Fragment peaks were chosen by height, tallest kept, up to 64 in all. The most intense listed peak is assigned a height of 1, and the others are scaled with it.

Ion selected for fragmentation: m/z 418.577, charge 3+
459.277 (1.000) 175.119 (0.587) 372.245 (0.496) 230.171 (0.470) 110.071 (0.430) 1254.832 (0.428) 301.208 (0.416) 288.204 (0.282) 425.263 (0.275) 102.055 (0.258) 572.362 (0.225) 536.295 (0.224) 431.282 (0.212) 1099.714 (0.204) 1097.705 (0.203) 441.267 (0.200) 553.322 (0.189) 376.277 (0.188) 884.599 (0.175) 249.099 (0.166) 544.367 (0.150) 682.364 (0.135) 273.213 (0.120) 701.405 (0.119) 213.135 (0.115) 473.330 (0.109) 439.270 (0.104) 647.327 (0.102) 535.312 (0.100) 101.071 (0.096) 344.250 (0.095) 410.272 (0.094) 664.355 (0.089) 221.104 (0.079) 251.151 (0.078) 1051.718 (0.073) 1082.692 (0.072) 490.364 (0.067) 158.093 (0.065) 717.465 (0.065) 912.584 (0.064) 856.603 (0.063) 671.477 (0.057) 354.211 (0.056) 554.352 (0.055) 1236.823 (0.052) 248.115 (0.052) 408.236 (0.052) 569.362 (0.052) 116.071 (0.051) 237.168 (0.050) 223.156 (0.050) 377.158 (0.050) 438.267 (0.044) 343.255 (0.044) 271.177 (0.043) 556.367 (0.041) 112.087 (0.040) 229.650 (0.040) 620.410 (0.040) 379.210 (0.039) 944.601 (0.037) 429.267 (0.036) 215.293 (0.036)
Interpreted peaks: 101.07 -> imm(Q) | 102.06 -> imm(E) | 110.07 -> imm(H) | 112.09 -> imm(R-NH3) | 158.09 -> y1-NH3+ | 175.12 -> y1+ | 213.14 -> y3++ | 223.16 -> internal-HL-CO | 230.17 -> intact tag | 251.15 -> internal-HL | 271.18 -> y2-NH3+ | 273.21 -> a1+ | 288.20 -> y2+ | 301.21 -> b1+ | 344.25 -> a2+ | 372.25 -> b2+ | 379.21 -> internal-QHL | 408.24 -> y3-NH3+ | 425.26 -> y3+ | 431.28 -> a3+ | 441.27 -> b3-H2O+ | 459.28 -> b3+ | 535.31 -> y4-H2O+ | 536.30 -> y4-NH3+ | 544.37 -> a4+ | 553.32 -> y4+ | 554.35 -> b4-H2O+ | 572.36 -> b4+ | 664.36 -> y5-H2O+ | 682.36 -> y5+ | 701.41 -> b5+
Shortlist: {"[TMT6plex]-AASLEQHLR": "99%"}
PTMs: a TMT 6/10/11-plex tag on the N-terminus; Formula: C51[13C]4H93N16[15N]O16; Theoretical neutral mass: 1252.7091 Da; Share of listed intensity explained: 69%; Backbone bonds with an ion: 8 of 8; Protein: Zinc finger protein 526 (ZNF526, Q8TF50); Protein's organism: Homo sapiens; Residues the ladder does not order: none

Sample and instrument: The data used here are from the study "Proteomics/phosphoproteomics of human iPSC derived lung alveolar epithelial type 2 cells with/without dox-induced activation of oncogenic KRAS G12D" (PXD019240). Organism(s): Homo sapiens. Conditions of this sample: strain: iPSC line with NKX2-1 GFP and SFTPC tdTomato reporters; material: iPSC-derived alveolar epithelial type 2 cells; genotype: doxycycline-inducible KRAS G12D in AAVS1; extract: whole proteome; tmt mix: doxycycline vs vehicle. enzyme=trypsin. Spectra from Q Exactive HF-X. Fragments with a clear isotope pattern were recalculated as singly charged ions.